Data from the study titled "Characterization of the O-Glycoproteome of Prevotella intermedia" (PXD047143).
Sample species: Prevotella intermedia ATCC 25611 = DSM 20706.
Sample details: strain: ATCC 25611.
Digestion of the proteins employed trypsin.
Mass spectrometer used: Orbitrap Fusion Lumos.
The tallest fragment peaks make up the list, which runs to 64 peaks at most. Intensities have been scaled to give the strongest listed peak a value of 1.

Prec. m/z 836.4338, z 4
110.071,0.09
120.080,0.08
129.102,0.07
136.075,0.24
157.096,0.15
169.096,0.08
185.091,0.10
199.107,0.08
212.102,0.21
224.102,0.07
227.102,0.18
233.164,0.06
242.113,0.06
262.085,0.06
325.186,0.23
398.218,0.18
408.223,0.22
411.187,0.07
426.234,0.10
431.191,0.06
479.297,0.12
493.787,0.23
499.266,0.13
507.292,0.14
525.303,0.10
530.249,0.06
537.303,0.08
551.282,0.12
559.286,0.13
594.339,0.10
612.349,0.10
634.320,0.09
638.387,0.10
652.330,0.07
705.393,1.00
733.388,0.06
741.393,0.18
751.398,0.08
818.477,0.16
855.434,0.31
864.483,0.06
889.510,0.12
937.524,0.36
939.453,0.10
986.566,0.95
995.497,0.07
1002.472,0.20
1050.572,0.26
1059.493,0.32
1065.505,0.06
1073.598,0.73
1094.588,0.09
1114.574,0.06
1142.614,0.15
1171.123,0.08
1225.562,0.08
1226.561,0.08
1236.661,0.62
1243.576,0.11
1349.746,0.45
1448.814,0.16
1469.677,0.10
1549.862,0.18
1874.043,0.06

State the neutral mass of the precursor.
3341.706 Da, the result of (m/z minus 1.00728) times 4.

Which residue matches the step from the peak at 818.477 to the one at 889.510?
The peaks are 71.033 apart, matching alanine (A) with residue mass 71.037.

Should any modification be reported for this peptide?
Yes. Modification list: oxidation on M8.

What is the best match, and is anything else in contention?
#1 FLHTLENM[Oxidation]GPSPEPNLTVLYSPALPEGFKK, almost certain

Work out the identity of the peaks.
110.07 [imm(H)] | 120.08 [imm(F)] | 129.10 [y_1-H2O] | 136.08 [imm(Y)] | 157.10 [int PS-CO] | 169.10 [int PA] | 185.09 [int PS] | 199.11 [int PE-CO] | 212.10 [int PN] | 224.10 [int GPS-H2O] | 227.10 [int PE] | 233.16 [a_2] | 242.11 [int GPS] | 262.09 [int NM[Oxidation]] | 325.19 [int PNL] | 398.22 [b_3] | 411.19 [int PSPE] | 426.23 [int PNLT] | 431.19 [int PEGF] | 479.30 [y_4] | 493.79 [y_9²⁺] | 499.27 [b_4] | 525.30 [int PNLTV] | 530.25 [b_9²⁺] | 537.30 [y_10²⁺] | 551.28 [int PEPNL] | 559.29 [int PEGFK] | 594.34 [b_5-H2O] | 612.35 [b_5] | 638.39 [int PNLTVL] | 652.33 [int PEPNLT] | 705.39 [y_6] | 741.39 [b_6] | 818.48 [y_7] | 855.43 [b_7] | 889.51 [y_8] | 937.52 [y_17²⁺] | 986.57 [y_9] | 995.50 [b_9-CH4SO] | 1002.47 [b_8] | 1050.57 [y_19²⁺] | 1059.49 [b_9] | 1073.60 [y_10] | 1142.61 [y_21²⁺] | 1171.12 [y_22²⁺] | 1225.56 [b_11-H2O] | 1226.56 [b_11-NH3] | 1236.66 [y_11] | 1243.58 [b_11] | 1349.75 [y_12] | 1448.81 [y_13] | 1469.68 [b_13] | 1549.86 [y_14] | 1874.04 [y_17]

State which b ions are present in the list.
b3, b4, b5, b6, b7, b8, b9, b11 and b13.